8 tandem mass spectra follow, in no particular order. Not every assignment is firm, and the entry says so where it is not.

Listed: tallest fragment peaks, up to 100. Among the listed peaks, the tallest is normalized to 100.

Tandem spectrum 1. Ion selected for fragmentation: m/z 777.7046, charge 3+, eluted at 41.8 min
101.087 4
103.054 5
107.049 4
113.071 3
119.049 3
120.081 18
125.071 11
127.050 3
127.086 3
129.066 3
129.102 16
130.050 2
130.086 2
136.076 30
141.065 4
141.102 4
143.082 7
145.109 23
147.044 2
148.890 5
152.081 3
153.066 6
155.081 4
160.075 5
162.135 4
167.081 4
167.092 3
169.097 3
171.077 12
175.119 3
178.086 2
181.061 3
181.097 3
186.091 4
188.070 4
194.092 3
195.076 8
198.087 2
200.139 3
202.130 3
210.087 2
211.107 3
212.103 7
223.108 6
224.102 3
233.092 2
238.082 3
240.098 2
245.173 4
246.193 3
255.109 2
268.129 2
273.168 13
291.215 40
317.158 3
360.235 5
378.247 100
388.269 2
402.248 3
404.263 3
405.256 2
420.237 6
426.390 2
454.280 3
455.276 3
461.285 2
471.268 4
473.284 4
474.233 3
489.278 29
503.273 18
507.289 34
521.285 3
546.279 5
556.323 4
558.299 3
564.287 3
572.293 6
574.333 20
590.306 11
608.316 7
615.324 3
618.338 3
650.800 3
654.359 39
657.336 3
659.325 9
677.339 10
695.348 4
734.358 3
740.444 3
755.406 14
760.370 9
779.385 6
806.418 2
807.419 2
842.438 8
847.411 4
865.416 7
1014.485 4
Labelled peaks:
120.081	imm F
136.076	imm Y
145.109	tag ion
245.173	a1+
273.168	b1+
291.215	y1+
360.235	y2-H2O+
378.247	y2+
420.237	b2+
489.278	y3-H2O+
503.273	b3-H2O+
507.289	y3+
521.285	b3+
590.306	b4-H2O+
608.316	b4+
650.800	b10-NH3++
654.359	y4+
677.339	b5-H2O+
695.348	b5+
755.406	y5+
842.438	y6+
865.416	b7-H2O+
1014.485	y8+
Rank 1: [iTRAQ4plex]-QFTSSTSYN[Deamidated]RGDSTFESK[iTRAQ4plex]
Probability: 0.85
Alternatives: other 0.15
Theoretical neutral mass: 2330.0906 Da | Explained intensity: 57% | Observed mass: 2330.092 Da

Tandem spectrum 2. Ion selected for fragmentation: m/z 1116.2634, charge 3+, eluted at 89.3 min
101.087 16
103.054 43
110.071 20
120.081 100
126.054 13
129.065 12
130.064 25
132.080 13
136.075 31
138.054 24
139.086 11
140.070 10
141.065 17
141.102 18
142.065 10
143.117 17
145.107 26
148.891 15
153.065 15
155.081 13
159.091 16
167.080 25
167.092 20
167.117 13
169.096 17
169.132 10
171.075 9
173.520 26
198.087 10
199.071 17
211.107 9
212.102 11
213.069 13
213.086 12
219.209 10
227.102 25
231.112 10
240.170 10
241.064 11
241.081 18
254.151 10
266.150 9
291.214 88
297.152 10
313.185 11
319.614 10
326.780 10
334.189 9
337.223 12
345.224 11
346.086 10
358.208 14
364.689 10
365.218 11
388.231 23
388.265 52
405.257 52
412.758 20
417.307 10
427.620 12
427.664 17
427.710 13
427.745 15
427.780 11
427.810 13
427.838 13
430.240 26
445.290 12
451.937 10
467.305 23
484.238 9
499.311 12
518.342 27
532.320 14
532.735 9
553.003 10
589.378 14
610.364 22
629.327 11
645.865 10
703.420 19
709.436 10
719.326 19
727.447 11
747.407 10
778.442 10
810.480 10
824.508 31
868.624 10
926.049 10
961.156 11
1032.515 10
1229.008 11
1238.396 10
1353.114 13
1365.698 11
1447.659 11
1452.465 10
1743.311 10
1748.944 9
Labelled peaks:
120.081	imm F
145.107	tag ion
266.150	internal-PPA
291.214	y1+
345.224	b2+
365.218	internal-VPPA
388.231	y2-NH3+
405.257	y2+
518.342	y3+
589.378	y4+
610.364	b5+
703.420	y5+
709.436	b6+
810.480	b7+
Rank 1: [iTRAQ4plex]-TVPPAVTGITFLSGGQSEEEASINLNAINK[iTRAQ4plex] with an M+1 precursor
Probability: 0.85
Alternatives: other 0.15
Theoretical neutral mass: 3344.7707 Da | Explained intensity: 25% | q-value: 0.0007 | Observed mass: 3345.768 Da (M+1 peak)

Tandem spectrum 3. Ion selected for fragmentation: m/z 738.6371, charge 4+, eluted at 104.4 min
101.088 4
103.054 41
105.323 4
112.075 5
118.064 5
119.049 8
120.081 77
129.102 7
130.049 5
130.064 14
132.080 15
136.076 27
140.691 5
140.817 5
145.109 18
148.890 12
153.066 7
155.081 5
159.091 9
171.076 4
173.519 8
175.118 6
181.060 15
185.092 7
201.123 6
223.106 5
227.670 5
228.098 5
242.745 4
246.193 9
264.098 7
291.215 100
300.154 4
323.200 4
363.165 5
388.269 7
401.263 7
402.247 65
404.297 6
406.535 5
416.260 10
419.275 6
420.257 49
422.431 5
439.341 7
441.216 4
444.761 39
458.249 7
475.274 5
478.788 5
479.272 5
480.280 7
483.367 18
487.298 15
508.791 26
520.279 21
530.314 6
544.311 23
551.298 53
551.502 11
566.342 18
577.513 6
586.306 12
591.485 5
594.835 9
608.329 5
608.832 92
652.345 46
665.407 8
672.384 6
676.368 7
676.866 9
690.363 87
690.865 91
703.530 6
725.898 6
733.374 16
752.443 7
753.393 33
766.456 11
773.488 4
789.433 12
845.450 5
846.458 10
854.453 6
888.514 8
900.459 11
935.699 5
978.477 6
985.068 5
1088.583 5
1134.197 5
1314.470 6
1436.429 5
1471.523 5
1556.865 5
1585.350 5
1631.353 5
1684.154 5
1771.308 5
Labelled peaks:
120.081	imm F
136.076	imm Y
145.109	tag ion
159.091	imm W
291.215	y1+
402.247	y2-H2O+
420.257	y2+
444.761	b5++
480.280	b6++
508.791	b7++
544.311	b8++
551.298	y3+
608.832	b9++
652.345	y4+
690.363	b10++
690.865	b10++ isotope
753.393	y5+
773.488	b4+
789.433	b12++
888.514	b5+
900.459	y6+
Rank 1: [iTRAQ4plex]-IK[iTRAQ4plex]WGDAGAEYVVESTGVFTTMEK[iTRAQ4plex] with an M+1 precursor
Probability: 0.99
Alternatives: -
Theoretical neutral mass: 2949.5159 Da | Explained intensity: 59% | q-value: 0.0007 | Observed mass: 2950.519 Da (M+1 peak)

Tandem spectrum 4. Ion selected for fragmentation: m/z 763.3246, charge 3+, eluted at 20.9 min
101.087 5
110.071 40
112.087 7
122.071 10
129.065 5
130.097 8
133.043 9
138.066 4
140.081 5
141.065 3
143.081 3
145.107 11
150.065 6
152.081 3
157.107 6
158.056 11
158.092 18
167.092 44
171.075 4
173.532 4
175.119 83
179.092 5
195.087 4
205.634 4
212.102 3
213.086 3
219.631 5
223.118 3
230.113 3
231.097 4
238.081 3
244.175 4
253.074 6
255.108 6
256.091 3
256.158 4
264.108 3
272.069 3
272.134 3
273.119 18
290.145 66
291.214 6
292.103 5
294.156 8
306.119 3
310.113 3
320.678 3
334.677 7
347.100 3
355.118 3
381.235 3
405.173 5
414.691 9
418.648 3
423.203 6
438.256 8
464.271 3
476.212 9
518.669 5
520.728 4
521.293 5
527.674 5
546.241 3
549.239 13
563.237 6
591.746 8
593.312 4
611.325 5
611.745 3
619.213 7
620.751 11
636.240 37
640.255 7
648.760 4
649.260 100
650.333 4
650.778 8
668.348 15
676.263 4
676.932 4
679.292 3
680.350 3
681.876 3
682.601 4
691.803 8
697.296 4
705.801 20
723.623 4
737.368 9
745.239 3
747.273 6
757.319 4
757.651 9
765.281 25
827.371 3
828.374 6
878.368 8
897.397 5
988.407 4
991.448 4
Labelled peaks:
110.071	imm H
112.087	imm R-NH3
133.043	imm C(cam)
145.107	tag ion
157.107	y1-H2O+
158.092	y1-NH3+
167.092	internal-HG-CO
175.119	y1+
195.087	internal-HG
213.086	internal-TE-H2O
219.631	b2++
231.097	internal-TE
244.175	b1+
272.134	y2-H2O+
273.119	y2-NH3+
290.145	y2+
310.113	y5-NH3++
334.677	b4++
347.100	internal-C[Carbamidomethyl]AD
355.118	internal-C[Carbamidomethyl]HG
405.173	y3+
414.691	b5++
438.256	b2+
476.212	y4+
521.293	b3-H2O+
563.237	b7++
591.746	b8++
619.213	y5-NH3+
636.240	y5+
640.255	b9-H2O++
649.260	b9++
650.333	b4-H2O+
650.778	y11++
668.348	b4+
705.801	b10++
747.273	y6-H2O+
757.319	precursor-H2O+++
757.651	precursor-NH3+++
765.281	y6+
828.374	b5+
878.368	y7+
988.407	b6+
991.448	y8+
Rank 1: [iTRAQ4plex]-VH[Carbamidomethyl]TEC[Carbamidomethyl]C[Carbamidomethyl]HGDLLEC[Carbamidomethyl]ADDR
Probability: 0.85
Alternatives: other 0.15
Theoretical neutral mass: 2286.9538 Da | Explained intensity: 71% | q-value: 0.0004 | Observed mass: 2286.952 Da

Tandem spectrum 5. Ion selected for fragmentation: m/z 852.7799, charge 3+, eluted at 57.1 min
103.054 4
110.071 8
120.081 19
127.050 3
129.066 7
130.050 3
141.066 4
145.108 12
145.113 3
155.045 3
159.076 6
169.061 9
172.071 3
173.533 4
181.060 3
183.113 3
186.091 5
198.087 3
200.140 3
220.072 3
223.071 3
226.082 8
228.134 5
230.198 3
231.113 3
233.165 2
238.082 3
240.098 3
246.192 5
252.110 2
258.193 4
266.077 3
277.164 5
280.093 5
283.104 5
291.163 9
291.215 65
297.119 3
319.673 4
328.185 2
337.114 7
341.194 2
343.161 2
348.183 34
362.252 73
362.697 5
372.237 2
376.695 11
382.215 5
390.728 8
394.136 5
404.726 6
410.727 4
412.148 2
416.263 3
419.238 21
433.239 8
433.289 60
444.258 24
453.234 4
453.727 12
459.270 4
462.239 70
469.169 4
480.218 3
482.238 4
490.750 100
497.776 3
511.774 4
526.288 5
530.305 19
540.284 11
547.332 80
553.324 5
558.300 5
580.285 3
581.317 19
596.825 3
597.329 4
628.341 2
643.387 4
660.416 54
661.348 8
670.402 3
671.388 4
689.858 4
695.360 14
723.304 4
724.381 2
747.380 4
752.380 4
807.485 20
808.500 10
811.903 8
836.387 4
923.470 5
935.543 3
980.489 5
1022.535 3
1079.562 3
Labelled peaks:
110.071	imm H
120.081	imm F
145.108	tag ion
172.071	internal-GN
200.140	internal-NI-CO
228.134	internal-NI
230.198	a1+
252.110	internal-HN
258.193	b1+
291.163	b4++
291.215	y1+
348.183	b5++
362.252	y2+
404.726	b6++
416.263	a3+
433.289	y3+
444.258	b3+
482.238	b7-NH3++
490.750	b7++
530.305	y4-NH3+
540.284	b8++
547.332	y4+
553.324	a4+
581.317	b4+
596.825	b9++
597.329	b9++ isotope
643.387	y5-NH3+
660.416	y5+
661.348	b10++
689.858	b11++
695.360	b5+
807.485	y6+
935.543	y7+
980.489	b7+
1079.562	b8+
Rank 1: [iTRAQ4plex]-LGEHNID[Carbamidomethyl]VLEGNEQFINAAK[iTRAQ4plex]
Probability: 0.45
Alternatives: [iTRAQ4plex]-LGEHNIDVLE[Carbamidomethyl]GNEQFINAAK[iTRAQ4plex] 0.20; other 0.35
The site of the modification is ambiguous.
Observed mass: 2555.318 Da

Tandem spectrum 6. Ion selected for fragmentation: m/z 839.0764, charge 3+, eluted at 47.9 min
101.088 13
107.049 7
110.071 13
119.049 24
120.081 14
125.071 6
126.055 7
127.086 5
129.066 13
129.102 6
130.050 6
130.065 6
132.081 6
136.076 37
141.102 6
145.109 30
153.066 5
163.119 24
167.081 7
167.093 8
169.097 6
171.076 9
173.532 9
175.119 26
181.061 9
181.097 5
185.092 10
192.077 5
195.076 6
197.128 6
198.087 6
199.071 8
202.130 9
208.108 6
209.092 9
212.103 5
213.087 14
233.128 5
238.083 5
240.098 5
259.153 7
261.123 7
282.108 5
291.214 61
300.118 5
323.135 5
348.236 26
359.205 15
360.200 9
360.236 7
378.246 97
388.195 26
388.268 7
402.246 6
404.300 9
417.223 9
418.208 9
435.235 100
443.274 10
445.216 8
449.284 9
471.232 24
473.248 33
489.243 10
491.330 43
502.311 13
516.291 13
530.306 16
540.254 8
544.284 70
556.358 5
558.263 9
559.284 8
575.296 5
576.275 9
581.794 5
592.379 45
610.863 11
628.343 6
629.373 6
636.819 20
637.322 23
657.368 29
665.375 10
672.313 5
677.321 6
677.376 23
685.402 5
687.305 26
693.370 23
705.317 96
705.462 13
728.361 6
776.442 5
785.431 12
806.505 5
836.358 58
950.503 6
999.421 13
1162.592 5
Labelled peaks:
136.076	imm Y
145.109	tag ion
175.119	y1+
202.130	b1+
259.153	b2+
282.108	internal-PDS-H2O
300.118	internal-PDS
360.200	a3+
388.195	b3+
417.223	y3-H2O+
418.208	y3-NH3+
435.235	y3+
471.232	b4-H2O+
489.243	b4+
558.263	b5-H2O+
576.275	b5+
581.794	y9++
636.819	y10-H2O++
637.322	y10-H2O++ isotope
677.321	a6+
687.305	b6-H2O+
705.317	b6+
836.358	b7+
950.503	y7+
999.421	b8+
Rank 1: [iTRAQ4plex]-GGETSEMYLIQPDSSVK[Glutaryl]PYR
Probability: 0.85
Alternatives: other 0.15
Theoretical neutral mass: 2514.2070 Da | Explained intensity: 37% | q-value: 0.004 | Observed mass: 2514.207 Da

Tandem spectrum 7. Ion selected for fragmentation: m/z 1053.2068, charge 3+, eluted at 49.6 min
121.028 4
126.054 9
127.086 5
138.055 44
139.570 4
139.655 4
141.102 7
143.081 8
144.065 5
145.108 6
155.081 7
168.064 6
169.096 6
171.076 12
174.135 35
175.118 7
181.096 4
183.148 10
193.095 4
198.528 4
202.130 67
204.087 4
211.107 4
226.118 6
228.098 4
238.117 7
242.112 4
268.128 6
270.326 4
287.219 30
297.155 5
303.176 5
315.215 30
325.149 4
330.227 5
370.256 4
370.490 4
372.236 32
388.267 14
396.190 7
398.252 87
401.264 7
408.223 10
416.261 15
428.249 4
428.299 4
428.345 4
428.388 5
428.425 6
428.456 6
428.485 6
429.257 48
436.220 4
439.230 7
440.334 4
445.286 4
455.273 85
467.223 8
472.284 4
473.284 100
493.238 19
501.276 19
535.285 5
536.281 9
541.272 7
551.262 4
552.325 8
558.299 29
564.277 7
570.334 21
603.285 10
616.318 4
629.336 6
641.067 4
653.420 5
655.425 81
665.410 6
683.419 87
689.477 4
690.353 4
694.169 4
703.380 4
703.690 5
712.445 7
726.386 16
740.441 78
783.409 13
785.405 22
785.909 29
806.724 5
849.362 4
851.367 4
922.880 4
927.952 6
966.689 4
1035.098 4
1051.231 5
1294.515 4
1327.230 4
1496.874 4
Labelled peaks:
127.086	internal-GP-CO
141.102	internal-PA-CO
143.081	internal-P[Oxidation]G-CO
145.108	tag ion
155.081	internal-GP
169.096	internal-PA
171.076	internal-P[Oxidation]G
174.135	a1+
175.118	y1+
202.130	b1+
211.107	internal-PP[Oxidation]
226.118	internal-GPA
242.112	internal-GAP[Oxidation]
268.128	internal-GPP[Oxidation]
287.219	a2+
297.155	internal-PAGA
303.176	y3+
315.215	b2+
325.149	internal-GPP[Oxidation]G
330.227	internal-K[iTRAQ4plex]G
388.267	a3+
396.190	internal-P[Oxidation]GPAG
398.252	b3-H2O+
416.261	b3+
436.220	internal-PP[Oxidation]GPA
445.286	a4+
455.273	b4-H2O+
467.223	internal-P[Oxidation]GPAGA
473.284	b4+
493.238	internal-PP[Oxidation]GPAG
501.276	y5+
535.285	internal-PIGPP[Oxidation]G
541.272	y6-NH3+
552.325	b5-H2O+
558.299	y6+
570.334	b5+
629.336	y7+
655.425	a6+
665.410	b6-H2O+
683.419	b6+
712.445	a7+
726.386	y8+
740.441	b7+
783.409	y9+
785.405	y16++
785.909	y16++ isotope
927.952	y19++
Rank 1: [iTRAQ4plex]-GLTGPIGPP[Oxidation]GPAGAP[Oxidation]GDK[iTRAQ4plex]GESGPSGPAGPTGAR
Probability: 0.65
Alternatives: other 0.35
Observed mass: 3156.599 Da

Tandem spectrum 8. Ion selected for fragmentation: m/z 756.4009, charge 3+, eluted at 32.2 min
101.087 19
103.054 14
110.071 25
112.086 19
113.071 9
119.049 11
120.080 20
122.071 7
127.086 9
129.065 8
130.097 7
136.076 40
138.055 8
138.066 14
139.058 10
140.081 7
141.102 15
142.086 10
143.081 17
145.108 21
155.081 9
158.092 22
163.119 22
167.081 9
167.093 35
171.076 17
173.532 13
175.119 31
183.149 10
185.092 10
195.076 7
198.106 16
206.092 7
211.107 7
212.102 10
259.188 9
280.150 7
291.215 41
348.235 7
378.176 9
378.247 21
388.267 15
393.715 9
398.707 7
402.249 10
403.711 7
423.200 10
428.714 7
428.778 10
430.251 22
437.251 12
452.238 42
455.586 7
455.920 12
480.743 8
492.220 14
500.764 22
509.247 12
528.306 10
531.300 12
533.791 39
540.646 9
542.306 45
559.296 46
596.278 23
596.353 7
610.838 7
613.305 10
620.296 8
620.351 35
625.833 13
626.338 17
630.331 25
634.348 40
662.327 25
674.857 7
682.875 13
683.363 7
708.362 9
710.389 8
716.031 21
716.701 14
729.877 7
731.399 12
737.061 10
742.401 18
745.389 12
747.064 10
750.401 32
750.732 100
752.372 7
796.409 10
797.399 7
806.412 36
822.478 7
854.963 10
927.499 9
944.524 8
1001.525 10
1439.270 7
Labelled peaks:
112.086	imm R-NH3
136.076	imm Y
145.108	tag ion
158.092	y1-NH3+
167.081	internal-PS-H2O
175.119	y1+
185.092	internal-PS
198.106	y3++
280.150	b3++
378.176	y3-NH3+
398.707	b6-H2O++
403.711	y8++
430.251	b2+
452.238	y9++
492.220	y5-NH3+
500.764	y10++
509.247	y5+
531.300	a3+
533.791	b8-NH3++
542.306	b8++
559.296	b3+
596.278	y6+
613.305	b4-NH3+
625.833	b10-NH3++
626.338	b10-NH3++ isotope
630.331	b4+
634.348	b10++
682.875	b11++
731.399	b12++
750.401	precursor-H2O+++
750.732	precursor-NH3+++
796.409	b6-H2O+
797.399	b6-NH3+
806.412	y8+
854.963	y17++
927.499	b7+
Rank 1: [iTRAQ4plex]-REEAPSLRP[Oxidation]APPPISGGGYR
Probability: 0.40
Alternatives: other 0.60
Observed mass: 2266.181 Da

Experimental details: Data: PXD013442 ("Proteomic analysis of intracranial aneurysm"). The sample analysed here came from Homo sapiens. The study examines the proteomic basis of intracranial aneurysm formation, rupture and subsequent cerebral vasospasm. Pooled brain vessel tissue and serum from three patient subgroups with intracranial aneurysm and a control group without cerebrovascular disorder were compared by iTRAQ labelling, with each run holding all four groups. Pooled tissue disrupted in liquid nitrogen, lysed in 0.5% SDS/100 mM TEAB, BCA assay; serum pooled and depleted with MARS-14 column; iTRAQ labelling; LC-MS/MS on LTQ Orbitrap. The protease used was trypsin. The peptide ions were fragmented by HCD; the mass spectrometer was LTQ Orbitrap.